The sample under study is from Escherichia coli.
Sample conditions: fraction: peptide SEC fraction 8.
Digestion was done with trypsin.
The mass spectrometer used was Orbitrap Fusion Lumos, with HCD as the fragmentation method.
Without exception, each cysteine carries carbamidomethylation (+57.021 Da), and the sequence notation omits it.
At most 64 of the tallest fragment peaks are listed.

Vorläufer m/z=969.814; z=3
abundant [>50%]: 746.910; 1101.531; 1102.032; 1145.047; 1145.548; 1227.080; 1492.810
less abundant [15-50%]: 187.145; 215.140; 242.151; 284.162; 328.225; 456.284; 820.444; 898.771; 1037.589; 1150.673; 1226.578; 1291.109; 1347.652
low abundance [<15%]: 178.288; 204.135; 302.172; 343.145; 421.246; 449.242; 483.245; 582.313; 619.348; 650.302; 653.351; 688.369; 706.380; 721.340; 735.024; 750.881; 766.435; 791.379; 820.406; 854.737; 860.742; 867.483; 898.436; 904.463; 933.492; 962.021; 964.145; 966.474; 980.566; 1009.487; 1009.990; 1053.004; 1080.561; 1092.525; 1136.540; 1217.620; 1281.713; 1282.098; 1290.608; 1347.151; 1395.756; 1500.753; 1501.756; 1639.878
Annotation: 204.135 [y2], 650.302 [y6], 721.340 [y7], 820.406 [y8], 933.492 [y9], 1080.561 [y10], 1217.620 [y11], 1500.753 [y13], 750.881 [y13 2+], 1009.487 [y18 2+], 1053.004 [y19 2+], 1101.531 [y20 2+], 1145.047 [y21 2+], 1226.578 [y22 2+], 1290.608 [y23 2+], 860.742 [y23 3+], 1347.151 [y24 2+], 898.436 [y24 3+], 215.140 [b2], 328.225 [b3], 456.284 [b4], 619.348 [b5], 706.380 [b6], 1092.525 [y20-H2O 2+], 1136.540 [y21-NH3 2+], 1282.098 [y23-NH3 2+], 688.369 [b6-H2O], 187.145 [a2], 964.145 [parent-NH3 3+], 898.771 [y24 3+ M+1], 1009.990 [y18 2+ M+1], 1102.032 [y20 2+ M+1], 1145.548 [y21 2+ M+1], 1227.080 [y22 2+ M+1], 1291.109 [y23 2+ M+1], 1347.652 [y24 2+ M+1], 1501.756 [y13 M+1]
Rank 1: TLLQYSPSSTNSQPWHFIVASTEEGK [99%]
Mods: none; Formula: C130H195N33O43; Calculated mass: 2906.4087 Da; Cleavages seen: 15 of 25; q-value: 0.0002